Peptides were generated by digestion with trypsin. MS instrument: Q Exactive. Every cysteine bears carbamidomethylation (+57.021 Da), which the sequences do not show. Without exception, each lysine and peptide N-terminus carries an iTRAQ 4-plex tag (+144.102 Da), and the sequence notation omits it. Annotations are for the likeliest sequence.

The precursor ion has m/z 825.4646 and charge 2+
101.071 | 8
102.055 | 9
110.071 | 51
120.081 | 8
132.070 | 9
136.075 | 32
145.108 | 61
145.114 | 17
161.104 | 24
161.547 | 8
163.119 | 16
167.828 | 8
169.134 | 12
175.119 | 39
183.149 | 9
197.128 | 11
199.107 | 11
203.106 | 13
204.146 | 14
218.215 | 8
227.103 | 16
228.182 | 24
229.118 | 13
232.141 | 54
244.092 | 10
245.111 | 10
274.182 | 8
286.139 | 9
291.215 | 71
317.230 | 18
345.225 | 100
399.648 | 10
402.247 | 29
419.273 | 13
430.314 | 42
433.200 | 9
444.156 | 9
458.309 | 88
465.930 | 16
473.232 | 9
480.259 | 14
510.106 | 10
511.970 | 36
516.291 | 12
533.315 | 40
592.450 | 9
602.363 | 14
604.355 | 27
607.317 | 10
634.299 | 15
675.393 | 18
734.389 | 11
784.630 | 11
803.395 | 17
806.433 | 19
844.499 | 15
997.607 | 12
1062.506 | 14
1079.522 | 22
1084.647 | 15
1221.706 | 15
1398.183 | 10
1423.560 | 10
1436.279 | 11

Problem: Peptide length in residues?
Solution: It has 13 residues.

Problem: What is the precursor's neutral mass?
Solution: Using (m/z − 1.00728) × 2, the mass is 1648.915 Da.

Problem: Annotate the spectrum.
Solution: 101.07 imm(Q) | 145.11 intact tag | 204.15 a1 | 232.14 b1 | 291.22 y1 | 317.23 a2 | 345.23 b2 | 402.25 y2-NH3 | 419.27 y2 | 430.31 a3 | 458.31 b3 | 516.29 y3-NH3 | 533.32 y3 | 604.36 y4 | 675.39 y5 | 806.43 y6 | 1062.51 y9-NH3 | 1079.52 y9

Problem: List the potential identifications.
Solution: {"SLLLGTDMAANQK": "good"}